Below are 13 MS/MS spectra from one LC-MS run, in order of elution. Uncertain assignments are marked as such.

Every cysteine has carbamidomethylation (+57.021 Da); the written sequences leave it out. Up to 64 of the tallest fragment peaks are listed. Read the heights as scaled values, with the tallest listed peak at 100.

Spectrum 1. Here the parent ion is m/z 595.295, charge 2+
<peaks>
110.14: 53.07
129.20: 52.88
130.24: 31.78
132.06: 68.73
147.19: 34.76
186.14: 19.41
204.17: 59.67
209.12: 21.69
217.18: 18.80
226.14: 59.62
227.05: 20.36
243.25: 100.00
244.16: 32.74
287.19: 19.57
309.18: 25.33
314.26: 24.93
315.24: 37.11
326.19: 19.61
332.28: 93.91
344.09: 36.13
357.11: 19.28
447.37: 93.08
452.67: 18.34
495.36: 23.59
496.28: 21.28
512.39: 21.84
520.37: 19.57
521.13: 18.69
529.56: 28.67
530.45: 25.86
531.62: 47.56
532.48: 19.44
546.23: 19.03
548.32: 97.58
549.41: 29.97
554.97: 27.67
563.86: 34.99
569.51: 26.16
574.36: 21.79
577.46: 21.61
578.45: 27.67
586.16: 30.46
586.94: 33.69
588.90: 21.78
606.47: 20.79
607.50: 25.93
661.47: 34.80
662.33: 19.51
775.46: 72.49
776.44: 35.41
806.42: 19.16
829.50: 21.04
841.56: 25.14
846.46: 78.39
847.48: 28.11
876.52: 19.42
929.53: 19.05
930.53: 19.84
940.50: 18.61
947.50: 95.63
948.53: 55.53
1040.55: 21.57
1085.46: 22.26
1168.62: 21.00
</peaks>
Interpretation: NQTANLTN(+0.98)QGK
Confidence: very strong
Other contenders: none in contention
Explained intensity: 56%
Measured neutral mass: 1188.575 Da
Order not fixed by the main ion series: N1-Q2
Ions assigned: 129.20 is y_1-18; 147.19 is y_1; 186.14 is y_2-18; 204.17 is y_2; 226.14 is b_2-17; 243.25 is b_2; 314.26 is y_3-18; 315.24 is y_3-17; 326.19 is b_3-18; 332.28 is y_3; 344.09 is b_3; 447.37 is y_4; 548.32 is y_5; 549.41 is y_5 isotope; 586.16 is p-18^2; 661.47 is y_6; 662.33 is y_6 isotope; 775.46 is y_7; 776.44 is y_7 isotope; 829.50 is y_8-17; 846.46 is y_8; 847.48 is y_8 isotope; 929.53 is y_9-18; 930.53 is y_9-17; 947.50 is y_9; 948.53 is y_9 isotope

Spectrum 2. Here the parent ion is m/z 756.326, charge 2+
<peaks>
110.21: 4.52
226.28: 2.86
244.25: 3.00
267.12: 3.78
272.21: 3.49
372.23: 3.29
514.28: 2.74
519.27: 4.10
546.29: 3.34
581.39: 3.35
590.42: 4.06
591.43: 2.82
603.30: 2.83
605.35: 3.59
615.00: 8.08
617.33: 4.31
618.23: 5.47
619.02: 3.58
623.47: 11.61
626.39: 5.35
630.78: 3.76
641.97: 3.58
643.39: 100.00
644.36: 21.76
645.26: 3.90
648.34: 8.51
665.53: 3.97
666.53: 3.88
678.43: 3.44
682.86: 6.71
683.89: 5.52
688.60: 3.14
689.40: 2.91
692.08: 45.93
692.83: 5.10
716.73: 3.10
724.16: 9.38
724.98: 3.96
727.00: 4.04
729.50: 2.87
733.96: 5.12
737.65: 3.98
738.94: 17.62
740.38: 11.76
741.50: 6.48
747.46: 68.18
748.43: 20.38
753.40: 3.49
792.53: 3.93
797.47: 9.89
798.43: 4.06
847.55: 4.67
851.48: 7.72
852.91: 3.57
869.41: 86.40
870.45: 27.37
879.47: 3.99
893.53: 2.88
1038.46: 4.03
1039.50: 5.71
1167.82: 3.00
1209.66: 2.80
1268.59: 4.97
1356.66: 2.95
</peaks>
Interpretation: EHHQSLDPNCPR plus a sodium ion in place of a proton (+21.982 Da), site not determined
Confidence: moderate
Other contenders: none in contention
Measured neutral mass: 1510.637 Da
Ions assigned: 110.21 is imm. H; 267.12 is b_2; 272.21 is y_2; 514.28 is b_4-18; 546.29 is y_4; 623.47 is y_10^2; 626.39 is y_5-17; 643.39 is y_5; 644.36 is y_5 isotope; 692.08 is y_11^2; 747.46 is p-18^2; 851.48 is b_7-18; 869.41 is b_7; 870.45 is b_7 isotope; 893.53 is y_7

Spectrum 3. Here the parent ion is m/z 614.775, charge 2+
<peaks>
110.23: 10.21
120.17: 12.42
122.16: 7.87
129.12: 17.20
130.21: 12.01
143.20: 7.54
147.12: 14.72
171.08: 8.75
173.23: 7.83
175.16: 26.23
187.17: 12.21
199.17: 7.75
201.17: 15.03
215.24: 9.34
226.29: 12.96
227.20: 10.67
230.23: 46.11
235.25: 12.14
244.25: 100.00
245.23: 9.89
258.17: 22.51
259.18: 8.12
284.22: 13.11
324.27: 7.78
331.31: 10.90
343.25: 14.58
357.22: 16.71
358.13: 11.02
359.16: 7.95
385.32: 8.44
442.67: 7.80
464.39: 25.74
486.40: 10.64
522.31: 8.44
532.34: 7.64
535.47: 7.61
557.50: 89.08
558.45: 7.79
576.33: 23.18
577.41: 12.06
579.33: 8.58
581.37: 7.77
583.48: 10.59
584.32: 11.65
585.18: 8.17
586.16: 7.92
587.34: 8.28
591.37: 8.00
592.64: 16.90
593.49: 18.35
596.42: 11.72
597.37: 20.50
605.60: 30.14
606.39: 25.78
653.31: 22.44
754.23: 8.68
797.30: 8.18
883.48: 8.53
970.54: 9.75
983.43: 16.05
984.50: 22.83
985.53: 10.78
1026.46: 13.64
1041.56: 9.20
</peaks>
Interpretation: DADLTDTAQTR with a sodium ion in place of a proton (+21.982 Da); the site is not settled
Confidence: moderate
Other contenders: none in contention
Measured neutral mass: 1227.535 Da
Ions assigned: 175.16 is y_1; 187.17 is b_2; 258.17 is y_2-18; 324.27 is b_3; 557.50 is y_10^2; 576.33 is y_5; 605.60 is p-18^2; 653.31 is b_6; 754.23 is b_7

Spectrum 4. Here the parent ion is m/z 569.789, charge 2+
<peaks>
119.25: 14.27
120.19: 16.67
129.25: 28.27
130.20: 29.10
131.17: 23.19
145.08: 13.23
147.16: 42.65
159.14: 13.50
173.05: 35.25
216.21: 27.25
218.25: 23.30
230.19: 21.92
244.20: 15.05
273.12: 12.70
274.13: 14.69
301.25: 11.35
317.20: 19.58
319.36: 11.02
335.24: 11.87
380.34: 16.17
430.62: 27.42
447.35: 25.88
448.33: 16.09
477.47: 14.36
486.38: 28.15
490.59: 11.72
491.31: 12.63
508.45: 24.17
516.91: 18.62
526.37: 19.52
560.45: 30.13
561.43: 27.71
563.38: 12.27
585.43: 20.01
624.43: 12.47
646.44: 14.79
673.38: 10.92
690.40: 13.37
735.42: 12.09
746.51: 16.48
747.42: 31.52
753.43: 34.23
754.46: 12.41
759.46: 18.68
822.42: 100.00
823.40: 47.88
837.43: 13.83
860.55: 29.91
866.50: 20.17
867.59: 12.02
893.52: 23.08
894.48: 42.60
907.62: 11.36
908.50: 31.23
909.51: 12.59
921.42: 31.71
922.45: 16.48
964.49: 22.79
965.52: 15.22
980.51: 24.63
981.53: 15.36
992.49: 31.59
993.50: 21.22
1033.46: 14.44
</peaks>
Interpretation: SANIEAVDVAK plus a sodium ion in place of a proton (+21.982 Da), site not determined
Confidence: strong
Other contenders: none in contention
Measured neutral mass: 1137.563 Da
Ions assigned: 147.16 is y_1; 159.14 is b_2; 218.25 is y_2; 273.12 is b_3; 317.20 is y_3; 526.37 is y_10^2; 560.45 is p-18^2; 624.43 is y_6; 735.42 is y_7-18; 753.43 is y_7; 754.46 is y_7 isotope; 822.42 is b_8; 823.40 is b_8 isotope; 866.50 is y_8; 867.59 is y_8 isotope; 893.52 is a_9; 921.42 is b_9; 922.45 is b_9 isotope; 964.49 is a_10; 980.51 is y_9; 981.53 is y_9 isotope; 992.49 is b_10; 993.50 is b_10 isotope

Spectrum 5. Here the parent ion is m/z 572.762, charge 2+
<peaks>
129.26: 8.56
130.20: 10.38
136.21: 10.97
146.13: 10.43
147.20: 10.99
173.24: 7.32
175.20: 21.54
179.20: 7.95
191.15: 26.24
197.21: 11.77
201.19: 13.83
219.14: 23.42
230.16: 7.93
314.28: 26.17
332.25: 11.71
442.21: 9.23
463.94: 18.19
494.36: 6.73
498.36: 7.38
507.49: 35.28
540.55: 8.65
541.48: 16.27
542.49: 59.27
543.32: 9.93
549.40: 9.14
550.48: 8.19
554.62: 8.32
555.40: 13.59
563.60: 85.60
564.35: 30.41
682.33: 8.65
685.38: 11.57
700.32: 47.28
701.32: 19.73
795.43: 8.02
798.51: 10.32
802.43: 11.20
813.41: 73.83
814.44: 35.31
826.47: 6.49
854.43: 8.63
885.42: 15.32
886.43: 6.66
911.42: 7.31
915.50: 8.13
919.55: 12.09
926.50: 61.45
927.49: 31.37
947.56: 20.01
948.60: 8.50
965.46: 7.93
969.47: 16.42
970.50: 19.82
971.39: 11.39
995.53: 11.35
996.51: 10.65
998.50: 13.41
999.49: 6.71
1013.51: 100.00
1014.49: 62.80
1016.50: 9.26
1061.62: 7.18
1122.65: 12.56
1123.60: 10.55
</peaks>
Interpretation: MSLIEEEGSK and a sodium ion in place of a proton (+21.982 Da), position not fixed by the fragments
Confidence: strong
Other contenders: none in contention
Measured neutral mass: 1143.509 Da
Ions assigned: 130.20 is y_1-17; 147.20 is y_1; 191.15 is a_2; 201.19 is b_2-18; 219.14 is b_2; 314.28 is b_3-18; 332.25 is b_3; 463.94 is y_8^2; 498.36 is y_9-18^2; 507.49 is y_9^2; 549.40 is y_5; 563.60 is p-18^2; 682.33 is y_6-18; 700.32 is y_6; 701.32 is y_6 isotope; 795.43 is y_7-18; 813.41 is y_7; 814.44 is y_7 isotope; 826.47 is a_7; 854.43 is b_7; 911.42 is b_8; 926.50 is y_8; 927.49 is y_8 isotope; 970.50 is a_9; 995.53 is y_9-18; 998.50 is b_9; 999.49 is b_9 isotope; 1013.51 is y_9; 1014.49 is y_9 isotope

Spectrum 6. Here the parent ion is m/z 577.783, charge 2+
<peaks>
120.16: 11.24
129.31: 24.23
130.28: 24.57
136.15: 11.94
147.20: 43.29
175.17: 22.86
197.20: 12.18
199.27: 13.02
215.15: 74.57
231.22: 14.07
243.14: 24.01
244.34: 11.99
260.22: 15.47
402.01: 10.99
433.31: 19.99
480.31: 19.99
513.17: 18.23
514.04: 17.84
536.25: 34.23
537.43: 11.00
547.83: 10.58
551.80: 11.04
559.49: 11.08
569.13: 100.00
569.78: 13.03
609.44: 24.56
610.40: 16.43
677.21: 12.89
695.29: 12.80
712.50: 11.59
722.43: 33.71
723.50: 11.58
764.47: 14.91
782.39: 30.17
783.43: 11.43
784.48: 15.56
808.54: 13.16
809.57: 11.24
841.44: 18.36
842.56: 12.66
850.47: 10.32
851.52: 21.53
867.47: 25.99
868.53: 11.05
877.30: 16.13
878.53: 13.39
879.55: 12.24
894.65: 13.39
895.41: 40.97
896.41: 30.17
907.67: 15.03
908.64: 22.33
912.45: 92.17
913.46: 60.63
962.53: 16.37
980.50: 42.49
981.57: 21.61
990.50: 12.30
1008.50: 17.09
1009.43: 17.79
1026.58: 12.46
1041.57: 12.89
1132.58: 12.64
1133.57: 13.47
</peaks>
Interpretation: ELAEDDSILK plus a sodium ion in place of a proton (+21.982 Da), site not determined
Confidence: strong
Other contenders: none in contention
Measured neutral mass: 1153.551 Da
Ions assigned: 147.20 is y_1; 215.15 is a_2; 243.14 is b_2; 260.22 is y_2; 569.13 is p-18^2; 677.21 is b_6-18; 695.29 is b_6; 712.50 is y_6; 782.39 is b_7; 783.43 is b_7 isotope; 841.44 is y_7; 842.56 is y_7 isotope; 877.30 is b_8-18; 895.41 is b_8; 896.41 is b_8 isotope; 912.45 is y_8; 913.46 is y_8 isotope; 990.50 is b_9-18; 1008.50 is b_9

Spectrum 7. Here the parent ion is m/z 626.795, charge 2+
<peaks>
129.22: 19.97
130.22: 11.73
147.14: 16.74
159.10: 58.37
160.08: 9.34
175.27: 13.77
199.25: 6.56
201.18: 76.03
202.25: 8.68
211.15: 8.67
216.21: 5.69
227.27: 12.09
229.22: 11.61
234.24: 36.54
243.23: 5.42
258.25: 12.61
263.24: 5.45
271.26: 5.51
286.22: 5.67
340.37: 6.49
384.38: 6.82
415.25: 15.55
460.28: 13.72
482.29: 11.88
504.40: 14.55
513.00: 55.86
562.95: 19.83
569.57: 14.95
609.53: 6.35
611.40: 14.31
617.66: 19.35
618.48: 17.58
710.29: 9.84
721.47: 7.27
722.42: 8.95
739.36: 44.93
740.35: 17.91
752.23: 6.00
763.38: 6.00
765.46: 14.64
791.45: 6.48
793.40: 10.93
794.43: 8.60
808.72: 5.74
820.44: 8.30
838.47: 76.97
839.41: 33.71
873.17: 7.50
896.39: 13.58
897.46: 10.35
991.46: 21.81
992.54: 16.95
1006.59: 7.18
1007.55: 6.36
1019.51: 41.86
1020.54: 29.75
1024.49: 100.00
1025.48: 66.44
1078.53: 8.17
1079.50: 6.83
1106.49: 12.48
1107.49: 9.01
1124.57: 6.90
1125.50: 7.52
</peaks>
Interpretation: DIWVQEPESK + a sodium ion in place of a proton (+21.982 Da) (site open)
Confidence: strong
Other contenders: none in contention
Measured neutral mass: 1251.575 Da
Ions assigned: 129.22 is y_1-18; 147.14 is y_1; 159.10 is imm. W; 201.18 is a_2; 211.15 is b_2-18; 216.21 is y_2-18; 229.22 is b_2; 234.24 is y_2; 415.25 is b_3; 482.29 is y_4; 513.00 is y_8^2; 569.57 is y_9^2; 611.40 is y_5; 617.66 is p-18^2; 721.47 is y_6-18; 722.42 is y_6-17; 739.36 is y_6; 740.35 is y_6 isotope; 820.44 is y_7-18; 838.47 is y_7; 839.41 is y_7 isotope; 991.46 is a_8; 1006.59 is y_8-18; 1019.51 is b_8; 1020.54 is b_8 isotope; 1024.49 is y_8; 1025.48 is y_8 isotope; 1078.53 is a_9; 1106.49 is b_9; 1107.49 is b_9 isotope

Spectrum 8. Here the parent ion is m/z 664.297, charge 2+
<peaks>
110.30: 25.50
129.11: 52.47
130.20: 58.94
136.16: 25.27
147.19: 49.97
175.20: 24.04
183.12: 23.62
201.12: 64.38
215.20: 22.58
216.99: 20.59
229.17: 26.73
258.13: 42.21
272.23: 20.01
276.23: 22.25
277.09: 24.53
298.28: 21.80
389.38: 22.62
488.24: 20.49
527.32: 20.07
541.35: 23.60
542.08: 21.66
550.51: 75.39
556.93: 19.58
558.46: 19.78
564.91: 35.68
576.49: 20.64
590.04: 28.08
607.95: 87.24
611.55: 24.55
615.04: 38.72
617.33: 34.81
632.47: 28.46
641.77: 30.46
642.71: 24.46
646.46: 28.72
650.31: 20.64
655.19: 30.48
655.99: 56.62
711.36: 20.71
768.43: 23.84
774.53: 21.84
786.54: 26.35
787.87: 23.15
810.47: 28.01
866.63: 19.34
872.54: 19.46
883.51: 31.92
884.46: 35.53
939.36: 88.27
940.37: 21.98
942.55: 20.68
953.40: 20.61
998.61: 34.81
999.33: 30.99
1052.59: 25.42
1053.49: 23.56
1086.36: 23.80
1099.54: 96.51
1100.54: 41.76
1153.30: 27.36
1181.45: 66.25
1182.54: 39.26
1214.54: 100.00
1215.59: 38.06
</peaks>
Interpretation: LDTDDLDEIEK with a sodium ion in place of a proton (+21.982 Da) (unlocalised)
Confidence: strong
Other contenders: none in contention
Measured neutral mass: 1326.579 Da
Ions assigned: 129.11 is y_1-18; 147.19 is y_1; 201.12 is a_2; 229.17 is b_2; 276.23 is y_2; 389.38 is y_3; 550.51 is y_9^2; 607.95 is y_10^2; 768.43 is y_6; 810.47 is b_7; 883.51 is y_7; 939.36 is b_8; 940.37 is b_8 isotope; 998.61 is y_8; 1052.59 is b_9; 1099.54 is y_9; 1100.54 is y_9 isotope; 1181.45 is b_10; 1182.54 is b_10 isotope; 1214.54 is y_10; 1215.59 is y_10 isotope

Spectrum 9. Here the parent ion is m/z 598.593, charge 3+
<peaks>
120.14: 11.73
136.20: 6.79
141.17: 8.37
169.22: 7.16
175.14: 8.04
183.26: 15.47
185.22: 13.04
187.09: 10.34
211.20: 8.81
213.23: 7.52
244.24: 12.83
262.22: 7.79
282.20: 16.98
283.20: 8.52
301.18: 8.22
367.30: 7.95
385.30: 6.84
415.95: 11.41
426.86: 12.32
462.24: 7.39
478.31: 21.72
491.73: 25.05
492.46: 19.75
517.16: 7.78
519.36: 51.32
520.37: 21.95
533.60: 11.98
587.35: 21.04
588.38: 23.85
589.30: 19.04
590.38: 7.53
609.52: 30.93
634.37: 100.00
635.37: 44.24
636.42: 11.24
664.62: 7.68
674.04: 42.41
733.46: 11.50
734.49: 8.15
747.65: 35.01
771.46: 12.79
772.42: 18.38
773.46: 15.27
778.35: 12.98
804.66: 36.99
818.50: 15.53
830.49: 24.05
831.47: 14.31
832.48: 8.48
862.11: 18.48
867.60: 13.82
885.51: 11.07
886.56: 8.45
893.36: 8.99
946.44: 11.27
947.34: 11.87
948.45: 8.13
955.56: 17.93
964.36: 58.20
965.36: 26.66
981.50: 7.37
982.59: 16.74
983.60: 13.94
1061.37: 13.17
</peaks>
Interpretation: ADNFEYSDPVDGSISR plus a sodium ion in place of a proton (+21.982 Da), site not determined
Confidence: strong
Other contenders: none in contention
Measured neutral mass: 1792.757 Da
Ions assigned: 120.14 is imm. F; 136.20 is imm. Y; 169.22 is b_2-18; 175.14 is y_1; 187.09 is b_2; 244.24 is y_2-18; 262.22 is y_2; 301.18 is b_3; 367.30 is y_7^2; 415.95 is y_8^2; 462.24 is y_4; 519.36 is y_5; 520.37 is y_5 isotope; 609.52 is y_11^2; 634.37 is y_6; 635.37 is y_6 isotope; 674.04 is y_12^2; 733.46 is y_7; 747.65 is y_13^2; 804.66 is y_14^2; 830.49 is y_8; 831.47 is y_8 isotope; 862.11 is y_15^2; 964.36 is b_8; 965.36 is b_8 isotope; 1061.37 is b_9

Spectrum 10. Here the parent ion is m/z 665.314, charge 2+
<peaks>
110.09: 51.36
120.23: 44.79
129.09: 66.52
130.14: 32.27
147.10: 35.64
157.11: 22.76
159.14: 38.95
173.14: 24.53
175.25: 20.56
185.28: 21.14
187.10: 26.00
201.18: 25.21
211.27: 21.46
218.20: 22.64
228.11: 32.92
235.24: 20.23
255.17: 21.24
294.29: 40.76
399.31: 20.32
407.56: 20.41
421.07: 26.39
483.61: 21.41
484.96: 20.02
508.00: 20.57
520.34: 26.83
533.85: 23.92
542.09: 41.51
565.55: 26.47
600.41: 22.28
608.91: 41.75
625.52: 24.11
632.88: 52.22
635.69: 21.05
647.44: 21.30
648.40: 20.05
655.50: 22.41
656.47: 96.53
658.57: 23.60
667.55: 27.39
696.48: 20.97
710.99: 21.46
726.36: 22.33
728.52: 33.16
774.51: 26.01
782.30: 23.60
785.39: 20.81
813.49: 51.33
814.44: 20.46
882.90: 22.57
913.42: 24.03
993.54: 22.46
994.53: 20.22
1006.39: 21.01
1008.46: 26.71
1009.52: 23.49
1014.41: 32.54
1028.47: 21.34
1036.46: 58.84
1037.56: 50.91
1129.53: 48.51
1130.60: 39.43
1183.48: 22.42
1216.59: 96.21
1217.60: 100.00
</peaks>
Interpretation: ISDTEELPEFK with a sodium ion in place of a proton (+21.982 Da); the site is not settled
Confidence: strong
Other contenders: none in contention
Measured neutral mass: 1328.613 Da
Ions assigned: 120.23 is imm. F; 129.09 is y_1-18; 147.10 is y_1; 173.14 is a_2; 201.18 is b_2; 294.29 is y_2; 508.00 is y_8^2; 542.09 is y_4; 565.55 is y_9^2; 608.91 is y_10^2; 655.50 is y_5; 656.47 is p-18^2; 913.42 is y_7; 1008.46 is a_9; 1014.41 is y_8; 1036.46 is b_9; 1129.53 is y_9; 1130.60 is y_9 isotope; 1183.48 is b_10; 1216.59 is y_10

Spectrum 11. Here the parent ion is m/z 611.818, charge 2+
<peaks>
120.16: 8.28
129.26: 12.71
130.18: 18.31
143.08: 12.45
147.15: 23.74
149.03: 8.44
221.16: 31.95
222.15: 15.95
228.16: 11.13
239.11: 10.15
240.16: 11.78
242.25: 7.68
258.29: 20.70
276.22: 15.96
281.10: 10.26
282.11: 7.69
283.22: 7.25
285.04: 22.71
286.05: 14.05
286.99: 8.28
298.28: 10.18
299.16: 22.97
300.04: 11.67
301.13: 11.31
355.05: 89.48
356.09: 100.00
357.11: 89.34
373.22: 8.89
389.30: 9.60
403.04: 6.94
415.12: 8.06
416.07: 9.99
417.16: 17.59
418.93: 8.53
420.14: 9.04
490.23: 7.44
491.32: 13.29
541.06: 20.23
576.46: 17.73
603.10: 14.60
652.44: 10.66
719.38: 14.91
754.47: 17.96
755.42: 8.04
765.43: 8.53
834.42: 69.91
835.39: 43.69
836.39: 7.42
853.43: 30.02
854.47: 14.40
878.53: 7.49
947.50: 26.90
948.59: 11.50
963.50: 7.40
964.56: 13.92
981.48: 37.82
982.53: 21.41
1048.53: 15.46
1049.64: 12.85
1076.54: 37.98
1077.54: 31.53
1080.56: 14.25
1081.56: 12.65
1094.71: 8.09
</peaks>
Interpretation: AAVQVLDDIEK, carrying a sodium ion in place of a proton (+21.982 Da) at an undetermined site
Confidence: strong
Other contenders: none in contention
Measured neutral mass: 1221.621 Da
Ions assigned: 143.08 is b_2; 147.15 is y_1; 242.25 is b_3; 276.22 is y_2; 389.30 is y_3; 491.32 is y_8^2; 541.06 is y_9^2; 576.46 is y_10^2; 603.10 is p-18^2; 719.38 is b_7; 754.47 is y_6; 755.42 is y_6 isotope; 834.42 is b_8; 835.39 is b_8 isotope; 853.43 is y_7; 854.47 is y_7 isotope; 947.50 is b_9; 948.59 is b_9 isotope; 963.50 is y_8-18; 981.48 is y_8; 982.53 is y_8 isotope; 1048.53 is a_10; 1076.54 is b_10; 1077.54 is b_10 isotope; 1080.56 is y_9

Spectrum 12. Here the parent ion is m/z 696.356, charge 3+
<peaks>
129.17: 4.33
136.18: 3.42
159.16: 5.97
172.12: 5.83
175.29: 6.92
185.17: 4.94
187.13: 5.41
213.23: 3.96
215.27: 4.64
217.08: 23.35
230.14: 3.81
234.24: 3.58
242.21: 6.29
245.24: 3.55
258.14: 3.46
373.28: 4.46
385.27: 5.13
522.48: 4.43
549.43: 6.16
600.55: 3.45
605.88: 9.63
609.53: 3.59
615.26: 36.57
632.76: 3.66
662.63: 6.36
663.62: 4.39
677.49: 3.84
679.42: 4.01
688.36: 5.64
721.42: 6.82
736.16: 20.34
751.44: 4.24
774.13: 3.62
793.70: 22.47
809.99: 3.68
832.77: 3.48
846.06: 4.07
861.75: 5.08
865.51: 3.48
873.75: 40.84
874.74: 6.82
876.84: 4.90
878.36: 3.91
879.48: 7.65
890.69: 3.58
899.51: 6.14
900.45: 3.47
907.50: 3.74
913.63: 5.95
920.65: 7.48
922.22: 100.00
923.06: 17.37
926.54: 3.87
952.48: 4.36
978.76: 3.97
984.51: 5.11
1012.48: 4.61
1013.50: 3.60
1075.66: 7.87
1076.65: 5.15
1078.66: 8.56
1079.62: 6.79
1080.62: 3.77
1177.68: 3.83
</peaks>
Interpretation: unassigned
Measured neutral mass: 2086.046 Da

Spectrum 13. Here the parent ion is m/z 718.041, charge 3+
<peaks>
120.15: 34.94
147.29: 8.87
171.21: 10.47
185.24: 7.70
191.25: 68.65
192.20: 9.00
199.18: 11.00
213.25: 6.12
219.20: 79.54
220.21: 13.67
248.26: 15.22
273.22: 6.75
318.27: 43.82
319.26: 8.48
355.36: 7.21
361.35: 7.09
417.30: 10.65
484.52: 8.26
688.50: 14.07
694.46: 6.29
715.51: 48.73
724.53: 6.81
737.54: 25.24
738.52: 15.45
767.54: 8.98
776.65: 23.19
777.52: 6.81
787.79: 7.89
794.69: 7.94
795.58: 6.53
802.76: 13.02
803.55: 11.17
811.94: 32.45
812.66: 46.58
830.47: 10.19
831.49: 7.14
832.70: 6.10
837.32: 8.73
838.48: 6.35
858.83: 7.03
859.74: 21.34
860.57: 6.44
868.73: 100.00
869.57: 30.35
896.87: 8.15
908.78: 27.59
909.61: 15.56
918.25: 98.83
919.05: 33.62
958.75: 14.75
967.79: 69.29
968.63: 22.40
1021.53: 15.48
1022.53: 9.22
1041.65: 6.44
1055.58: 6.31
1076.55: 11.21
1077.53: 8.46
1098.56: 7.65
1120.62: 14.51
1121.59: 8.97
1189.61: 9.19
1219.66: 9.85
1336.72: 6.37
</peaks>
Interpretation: no confident match
Measured neutral mass: 2151.101 Da

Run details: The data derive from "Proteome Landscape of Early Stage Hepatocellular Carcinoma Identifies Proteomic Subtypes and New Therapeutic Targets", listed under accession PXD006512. Material from Homo sapiens was analysed. Enzymatic digestion was performed using trypsin. MS2 spectra: HCD, acquired on Orbitrap Fusion. Fragment masses are of low resolution, good to about 0.5 m/z.